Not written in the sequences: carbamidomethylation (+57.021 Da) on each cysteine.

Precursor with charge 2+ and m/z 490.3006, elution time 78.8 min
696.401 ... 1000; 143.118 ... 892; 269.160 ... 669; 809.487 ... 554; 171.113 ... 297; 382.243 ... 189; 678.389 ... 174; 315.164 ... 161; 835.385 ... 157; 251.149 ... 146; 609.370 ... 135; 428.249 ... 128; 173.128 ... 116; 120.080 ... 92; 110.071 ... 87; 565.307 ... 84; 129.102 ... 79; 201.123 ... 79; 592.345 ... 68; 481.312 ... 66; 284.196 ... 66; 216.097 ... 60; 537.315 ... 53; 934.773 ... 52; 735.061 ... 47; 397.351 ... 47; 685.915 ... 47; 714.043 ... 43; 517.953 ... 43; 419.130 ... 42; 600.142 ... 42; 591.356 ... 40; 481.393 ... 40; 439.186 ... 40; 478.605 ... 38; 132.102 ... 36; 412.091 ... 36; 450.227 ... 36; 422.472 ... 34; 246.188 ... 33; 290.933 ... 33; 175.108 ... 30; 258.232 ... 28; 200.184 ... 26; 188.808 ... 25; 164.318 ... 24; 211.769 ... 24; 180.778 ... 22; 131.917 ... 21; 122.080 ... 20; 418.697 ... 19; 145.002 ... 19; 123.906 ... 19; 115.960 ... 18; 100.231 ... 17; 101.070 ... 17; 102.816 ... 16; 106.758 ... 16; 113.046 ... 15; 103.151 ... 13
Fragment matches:
ion	m/z
y1 +L	132.102
y2 +H	269.160
y3 +I	382.243
y4 +V	481.312
y5 +Q	609.370
y6 +S	696.401
y7 +L	809.487
b2 +GI	171.113
b3 +L	284.196
y2-H2O	251.149
y5-NH3	592.345
y6-H2O	678.389
a2	143.118
LS-CO internal	173.128
LS internal	201.123
SQ internal	216.097
SQV internal	315.164
LSQV internal	428.249
immonium Q	101.070
immonium H	110.071
Candidates: {"GILSQVIHL": "99%"}
PTMs: none; Formula: C45H78N12O12; Calculated mass: 978.5862 Da; Share of listed intensity explained: 76%; Observed mass: 978.587 Da; Stretches of unproven order: G1-I2

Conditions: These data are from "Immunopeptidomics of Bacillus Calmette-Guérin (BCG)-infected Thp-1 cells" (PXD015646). The study looks for mycobacterial peptides presented by HLA molecules on THP-1 macrophages infected with BCG, to find new tuberculosis vaccine antigens. HLA class I (W6/32) peptides were eluted from infected cells under several conditions (live or heat-killed BCG, with or without IFN-gamma plus anti-IL10, harvested at 1 or 7 days). Each sample was split into two HPLC fraction pools. PMA-differentiated THP-1 cells infected with BCG-GFP; lysis, immunoprecipitation with W6/32 (HLA class I), acid elution, RP-HPLC cleanup into two pooled fractions (odd/even); nanoLC-MS/MS on Orbitrap Fusion Lumos, HCD, searched with no enzyme specificity. Conditions of this sample: organism: Homo sapiens infected with Mycobacterium bovis BCG; strain: THP-1; material: macrophage-like cells (PMA-differentiated); treatment: infection with BCG-GFP; extract: HLA class I-bound peptides (W6/32 immunoprecipitation); fraction: pooled even HPLC fractions. Digestion protocol: none (no protease). Analysis was carried out on Orbitrap Fusion Lumos.